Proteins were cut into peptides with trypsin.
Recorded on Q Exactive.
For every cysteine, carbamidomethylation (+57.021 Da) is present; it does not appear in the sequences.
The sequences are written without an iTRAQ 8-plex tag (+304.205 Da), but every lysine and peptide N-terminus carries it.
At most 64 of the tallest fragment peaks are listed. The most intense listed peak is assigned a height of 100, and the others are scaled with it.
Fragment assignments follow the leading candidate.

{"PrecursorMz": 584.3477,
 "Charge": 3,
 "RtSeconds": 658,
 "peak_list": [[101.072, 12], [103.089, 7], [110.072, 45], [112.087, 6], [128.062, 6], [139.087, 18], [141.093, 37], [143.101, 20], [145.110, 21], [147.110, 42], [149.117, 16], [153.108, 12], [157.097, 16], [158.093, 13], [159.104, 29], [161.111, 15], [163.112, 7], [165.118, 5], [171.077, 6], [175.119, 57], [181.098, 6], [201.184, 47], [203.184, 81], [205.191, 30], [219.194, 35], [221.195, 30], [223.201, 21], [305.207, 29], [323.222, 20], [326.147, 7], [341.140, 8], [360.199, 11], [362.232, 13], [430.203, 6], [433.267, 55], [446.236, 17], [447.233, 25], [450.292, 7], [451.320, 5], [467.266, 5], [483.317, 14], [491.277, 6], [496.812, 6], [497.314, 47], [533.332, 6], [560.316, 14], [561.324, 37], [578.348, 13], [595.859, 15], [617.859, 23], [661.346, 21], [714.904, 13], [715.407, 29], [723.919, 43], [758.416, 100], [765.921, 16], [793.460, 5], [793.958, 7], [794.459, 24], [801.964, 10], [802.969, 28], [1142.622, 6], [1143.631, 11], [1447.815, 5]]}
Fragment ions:
175.119 y1 +R
360.199 y3 +GQ
447.233 y4 +S
560.316 y5 +L
758.416 y7 +PT
595.859 y8++ +K
433.267 b1 +Q
561.324 b2 +Q
497.314 b3++ +K
158.093 y1-NH3
430.203 y4-NH3
533.332 a2
578.348 parent-H2O+++
101.072 imm Q
112.087 imm R-NH3
Potential peptides:
1. QQKPTLSGQR (99%)
Elemental formula: C61[13C]14H131N23[15N]2O22; Calculated mass: 1750.0311 Da; Matched intensity: 31%; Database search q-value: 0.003; Order not shown by the fragments: P4-T5, G8-Q9